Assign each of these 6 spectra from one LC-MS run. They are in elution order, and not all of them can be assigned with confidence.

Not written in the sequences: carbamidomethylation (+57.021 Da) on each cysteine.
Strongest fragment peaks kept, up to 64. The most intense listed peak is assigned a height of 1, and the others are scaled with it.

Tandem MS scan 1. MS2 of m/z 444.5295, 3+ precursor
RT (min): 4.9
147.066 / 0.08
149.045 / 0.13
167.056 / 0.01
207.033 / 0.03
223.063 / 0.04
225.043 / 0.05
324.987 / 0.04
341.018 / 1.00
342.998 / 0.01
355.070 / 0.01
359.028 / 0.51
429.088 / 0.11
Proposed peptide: none found
Precursor neutral mass: 1330.567 Da

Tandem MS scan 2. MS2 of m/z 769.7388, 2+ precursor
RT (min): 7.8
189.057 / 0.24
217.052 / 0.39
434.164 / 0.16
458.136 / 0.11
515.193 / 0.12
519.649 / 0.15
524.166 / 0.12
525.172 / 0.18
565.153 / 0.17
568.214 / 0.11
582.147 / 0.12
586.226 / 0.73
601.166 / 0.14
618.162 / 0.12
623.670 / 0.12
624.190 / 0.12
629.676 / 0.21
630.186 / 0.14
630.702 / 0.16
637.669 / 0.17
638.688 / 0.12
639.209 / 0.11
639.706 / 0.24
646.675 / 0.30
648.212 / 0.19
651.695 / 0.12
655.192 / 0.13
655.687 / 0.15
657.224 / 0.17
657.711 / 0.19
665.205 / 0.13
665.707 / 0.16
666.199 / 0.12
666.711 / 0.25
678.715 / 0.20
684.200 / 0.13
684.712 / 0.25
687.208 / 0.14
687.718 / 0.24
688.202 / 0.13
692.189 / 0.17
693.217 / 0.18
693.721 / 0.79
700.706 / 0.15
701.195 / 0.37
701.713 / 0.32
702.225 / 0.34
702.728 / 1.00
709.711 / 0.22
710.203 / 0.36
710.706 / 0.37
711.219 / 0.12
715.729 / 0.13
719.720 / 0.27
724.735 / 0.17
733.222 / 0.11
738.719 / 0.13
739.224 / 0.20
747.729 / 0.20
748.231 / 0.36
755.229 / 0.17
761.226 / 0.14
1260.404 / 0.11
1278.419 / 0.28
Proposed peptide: unknown
Precursor neutral mass: 1537.463 Da

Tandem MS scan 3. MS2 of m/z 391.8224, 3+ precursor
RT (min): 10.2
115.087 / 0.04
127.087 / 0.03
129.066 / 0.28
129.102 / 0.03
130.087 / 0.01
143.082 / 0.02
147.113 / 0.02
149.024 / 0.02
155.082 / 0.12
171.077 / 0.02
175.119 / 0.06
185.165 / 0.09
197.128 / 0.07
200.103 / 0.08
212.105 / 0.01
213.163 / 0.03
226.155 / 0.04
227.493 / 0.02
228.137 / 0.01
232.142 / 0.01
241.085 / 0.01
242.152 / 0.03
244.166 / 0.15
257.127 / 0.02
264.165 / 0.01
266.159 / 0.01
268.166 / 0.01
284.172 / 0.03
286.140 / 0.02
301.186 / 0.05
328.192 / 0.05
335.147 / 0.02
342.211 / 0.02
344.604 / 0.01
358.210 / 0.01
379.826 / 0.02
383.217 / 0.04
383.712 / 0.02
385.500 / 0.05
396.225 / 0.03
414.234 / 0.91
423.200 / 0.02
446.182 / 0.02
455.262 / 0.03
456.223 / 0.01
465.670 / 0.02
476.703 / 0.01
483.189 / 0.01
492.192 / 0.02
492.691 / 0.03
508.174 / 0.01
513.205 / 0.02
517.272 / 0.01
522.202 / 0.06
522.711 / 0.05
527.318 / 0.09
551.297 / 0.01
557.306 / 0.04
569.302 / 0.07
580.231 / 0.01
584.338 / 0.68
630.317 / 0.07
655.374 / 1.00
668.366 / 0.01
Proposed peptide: unknown
Precursor neutral mass: 1172.445 Da

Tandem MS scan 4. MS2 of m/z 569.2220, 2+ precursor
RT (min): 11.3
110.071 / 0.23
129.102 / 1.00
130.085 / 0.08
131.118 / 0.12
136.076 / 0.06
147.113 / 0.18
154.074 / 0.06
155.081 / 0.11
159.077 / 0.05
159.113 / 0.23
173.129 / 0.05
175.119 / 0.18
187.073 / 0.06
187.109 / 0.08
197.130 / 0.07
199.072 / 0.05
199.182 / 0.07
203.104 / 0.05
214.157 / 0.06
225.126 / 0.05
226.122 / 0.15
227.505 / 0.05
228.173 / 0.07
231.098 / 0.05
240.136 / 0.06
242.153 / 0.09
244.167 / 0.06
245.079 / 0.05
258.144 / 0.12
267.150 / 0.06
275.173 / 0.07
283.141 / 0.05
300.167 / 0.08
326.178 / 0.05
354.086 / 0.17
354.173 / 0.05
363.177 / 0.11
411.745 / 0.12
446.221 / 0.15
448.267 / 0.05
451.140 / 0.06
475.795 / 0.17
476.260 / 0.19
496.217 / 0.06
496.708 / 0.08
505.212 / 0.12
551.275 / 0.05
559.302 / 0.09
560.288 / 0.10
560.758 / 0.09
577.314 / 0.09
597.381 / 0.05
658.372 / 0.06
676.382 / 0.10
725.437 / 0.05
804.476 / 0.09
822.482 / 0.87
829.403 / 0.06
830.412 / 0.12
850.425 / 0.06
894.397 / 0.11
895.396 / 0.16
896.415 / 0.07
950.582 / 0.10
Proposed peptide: no confident match
Precursor neutral mass: 1136.429 Da

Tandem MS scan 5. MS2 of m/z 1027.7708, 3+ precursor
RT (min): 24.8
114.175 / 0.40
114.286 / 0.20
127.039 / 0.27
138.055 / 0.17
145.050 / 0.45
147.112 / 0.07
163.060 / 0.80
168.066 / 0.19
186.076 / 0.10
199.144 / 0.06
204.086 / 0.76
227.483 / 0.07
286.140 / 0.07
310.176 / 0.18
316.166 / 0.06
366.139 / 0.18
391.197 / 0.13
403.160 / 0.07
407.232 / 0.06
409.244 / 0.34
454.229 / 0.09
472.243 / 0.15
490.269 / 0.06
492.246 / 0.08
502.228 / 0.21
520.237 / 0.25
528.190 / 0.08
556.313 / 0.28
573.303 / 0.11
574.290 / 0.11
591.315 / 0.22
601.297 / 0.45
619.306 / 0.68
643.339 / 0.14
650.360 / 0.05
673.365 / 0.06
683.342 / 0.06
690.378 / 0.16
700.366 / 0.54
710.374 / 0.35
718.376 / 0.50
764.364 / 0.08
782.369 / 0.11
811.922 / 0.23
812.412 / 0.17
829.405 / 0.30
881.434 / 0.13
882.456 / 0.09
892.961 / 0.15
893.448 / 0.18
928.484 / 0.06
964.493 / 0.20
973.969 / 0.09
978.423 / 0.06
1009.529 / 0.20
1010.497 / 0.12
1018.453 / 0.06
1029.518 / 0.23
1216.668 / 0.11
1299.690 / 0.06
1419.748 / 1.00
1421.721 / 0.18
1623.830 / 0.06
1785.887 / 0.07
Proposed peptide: not identified
Precursor neutral mass: 3080.291 Da

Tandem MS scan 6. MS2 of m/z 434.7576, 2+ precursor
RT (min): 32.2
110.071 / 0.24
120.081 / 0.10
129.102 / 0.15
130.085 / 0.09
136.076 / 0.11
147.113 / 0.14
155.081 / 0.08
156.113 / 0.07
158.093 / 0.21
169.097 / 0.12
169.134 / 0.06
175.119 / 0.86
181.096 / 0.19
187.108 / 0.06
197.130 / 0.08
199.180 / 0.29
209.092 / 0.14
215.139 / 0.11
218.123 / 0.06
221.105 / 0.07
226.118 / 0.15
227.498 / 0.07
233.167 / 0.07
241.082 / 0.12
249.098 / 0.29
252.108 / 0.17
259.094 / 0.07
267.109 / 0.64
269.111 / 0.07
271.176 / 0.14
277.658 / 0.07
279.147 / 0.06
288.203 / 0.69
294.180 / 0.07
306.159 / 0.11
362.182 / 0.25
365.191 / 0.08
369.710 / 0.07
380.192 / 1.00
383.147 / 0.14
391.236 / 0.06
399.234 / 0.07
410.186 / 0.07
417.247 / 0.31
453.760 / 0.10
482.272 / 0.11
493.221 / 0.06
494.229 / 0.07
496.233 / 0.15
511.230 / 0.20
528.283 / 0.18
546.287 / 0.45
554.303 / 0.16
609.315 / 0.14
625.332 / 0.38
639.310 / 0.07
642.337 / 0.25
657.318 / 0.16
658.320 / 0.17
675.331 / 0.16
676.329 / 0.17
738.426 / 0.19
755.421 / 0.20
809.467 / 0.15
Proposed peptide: LVQHMLK
Confidence: 40%
Runners-up: LGGLHFPK, 10%
More than one peptide fits the precursor and some of the fragments.
Precursor neutral mass: 867.501 Da
Annotation for the first candidate: 110.071 = imm. H; 129.102 = y1-H2O; 130.085 = y1-NH3; 147.113 = y1; 391.236 = y3; 609.315 = b5; 755.421 = y6
Apparently also in the isolation window: EHLMLEEELR/3 at m/z 433.55, with 175.119 = y1; 267.109 = b2; 288.203 = y2; 380.192 = b3; 417.247 = y3; 511.230 = b4; 546.287 = y4; 675.331 = y5

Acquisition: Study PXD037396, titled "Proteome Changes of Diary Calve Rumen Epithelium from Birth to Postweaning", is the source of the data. The biological material was derived from Bos taurus. Sample details: strain: Holstein; material: rumen epithelium. The enzyme used for digestion was trypsin. MS2 spectra: HCD, acquired on Q Exactive HF.